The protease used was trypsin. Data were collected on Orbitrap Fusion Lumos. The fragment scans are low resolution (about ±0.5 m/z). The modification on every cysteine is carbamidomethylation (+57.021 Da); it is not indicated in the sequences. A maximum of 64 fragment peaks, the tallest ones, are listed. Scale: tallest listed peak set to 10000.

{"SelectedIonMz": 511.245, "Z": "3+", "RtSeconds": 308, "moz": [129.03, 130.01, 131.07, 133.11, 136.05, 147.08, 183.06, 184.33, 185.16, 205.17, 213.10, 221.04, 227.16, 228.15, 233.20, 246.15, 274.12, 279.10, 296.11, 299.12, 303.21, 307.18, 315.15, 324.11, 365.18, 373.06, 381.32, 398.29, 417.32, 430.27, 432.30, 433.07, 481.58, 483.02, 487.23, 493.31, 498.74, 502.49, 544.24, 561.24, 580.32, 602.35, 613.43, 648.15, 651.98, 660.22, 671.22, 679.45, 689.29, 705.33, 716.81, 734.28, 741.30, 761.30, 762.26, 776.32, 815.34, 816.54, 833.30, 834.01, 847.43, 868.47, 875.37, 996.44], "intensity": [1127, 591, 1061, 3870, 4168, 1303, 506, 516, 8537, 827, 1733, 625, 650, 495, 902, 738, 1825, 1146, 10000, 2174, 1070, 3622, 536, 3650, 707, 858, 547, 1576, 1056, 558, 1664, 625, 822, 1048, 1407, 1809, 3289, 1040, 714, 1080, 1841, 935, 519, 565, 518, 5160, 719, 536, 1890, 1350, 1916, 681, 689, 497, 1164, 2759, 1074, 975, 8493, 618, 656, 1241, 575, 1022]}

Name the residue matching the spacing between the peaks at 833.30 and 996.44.
The two peaks differ by 163.14; this matches tyrosine (Y), residue mass 163.06.

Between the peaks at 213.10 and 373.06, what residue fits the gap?
Observed difference: 159.96. Matching residue: cysteine (C) with carbamidomethylation. Residue mass: 160.03.

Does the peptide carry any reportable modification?
No, none to report.

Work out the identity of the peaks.
147.08 [y1], 303.21 [y2], 432.30 [y3], 561.24 [y4], 689.29 [y5], 776.32 [y6], 833.30 [y7], 417.32 [y7^2+], 996.44 [y8], 498.74 [y8^2+], 580.32 [y9^2+], 660.22 [y10^2+], 716.81 [y11^2+], 213.10 [b2], 373.06 [b3], 129.03 [y1-H2O], 544.24 [y4-NH3], 185.16 [a2], 815.34 [y7-H2O or a7], 136.05 [imm(Y)]

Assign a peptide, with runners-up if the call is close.
VLCYYGSQEERK, secure

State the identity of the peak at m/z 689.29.
You are looking at y5 at m/z 689.29, which corresponds to the last 5 residues (QEERK), charge 1+.